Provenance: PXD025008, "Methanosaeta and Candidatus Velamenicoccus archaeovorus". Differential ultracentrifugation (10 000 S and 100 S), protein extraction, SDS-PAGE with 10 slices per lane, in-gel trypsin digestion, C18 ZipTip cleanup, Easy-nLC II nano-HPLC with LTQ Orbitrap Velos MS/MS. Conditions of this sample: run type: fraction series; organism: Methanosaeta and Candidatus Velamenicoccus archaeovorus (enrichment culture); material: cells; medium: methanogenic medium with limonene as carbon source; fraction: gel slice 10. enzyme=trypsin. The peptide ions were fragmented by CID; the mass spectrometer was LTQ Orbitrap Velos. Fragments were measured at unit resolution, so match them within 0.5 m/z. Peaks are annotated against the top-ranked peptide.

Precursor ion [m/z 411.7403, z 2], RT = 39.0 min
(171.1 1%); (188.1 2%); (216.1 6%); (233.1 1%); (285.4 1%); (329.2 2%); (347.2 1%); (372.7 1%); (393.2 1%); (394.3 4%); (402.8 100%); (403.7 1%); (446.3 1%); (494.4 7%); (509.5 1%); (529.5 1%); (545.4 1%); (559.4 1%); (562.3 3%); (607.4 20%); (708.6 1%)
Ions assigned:
mz,ion
347.2,y3
494.4,y4
607.4,y5
216.1,b2
188.1,a2
402.8,precursor-H2O^2+
Best hit: NTLFSIK
Estimated confidence: 0.95
Monoisotopic mass: 821.4647 Da; Precursor mass error: +1.6 ppm; Intensity explained: 86%; Order not shown by the fragments: N1-T2, S5-K7